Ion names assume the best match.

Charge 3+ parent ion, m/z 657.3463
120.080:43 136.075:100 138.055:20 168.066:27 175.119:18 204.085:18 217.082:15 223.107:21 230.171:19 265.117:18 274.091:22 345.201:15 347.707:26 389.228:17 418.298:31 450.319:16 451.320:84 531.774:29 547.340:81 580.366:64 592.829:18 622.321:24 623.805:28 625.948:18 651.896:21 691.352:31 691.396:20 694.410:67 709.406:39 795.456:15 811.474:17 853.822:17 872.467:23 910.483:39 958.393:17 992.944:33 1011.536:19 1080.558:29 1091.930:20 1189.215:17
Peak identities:
120.080  F immonium
136.075  Y immonium
217.082  TD internal
418.298  b1
451.320  y1
547.340  b2
580.366  y2
691.396  y3-H2O
694.410  b3
709.406  y3
795.456  b4
872.467  y4
910.483  b5
1011.536  b6
1080.558  b7-H2O
Proposed peptide: (tmtpro)-LEFTDTSYEEK(tmtpro)
Probability: 99%
Modifications: a TMTpro tag on the N-terminus and a TMTpro tag on K11 | Calculated monoisotopic mass: 1969.0177 Da | Share of listed intensity explained: 56% | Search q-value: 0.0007 | Observed mass: 1969.017 Da | Specificity: one end was not made by the enzyme | Residues the ladder does not order: none

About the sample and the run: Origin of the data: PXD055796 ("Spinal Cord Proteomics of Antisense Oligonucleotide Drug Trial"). Biological source: Homo sapiens. The sample: run type: fraction series; material: spinal cord tissue; extract: high-pH reversed-phase peptide fraction; fraction: 62. Cleaved with trypsin. Spectra from Orbitrap Astral, fragmentation method HCD.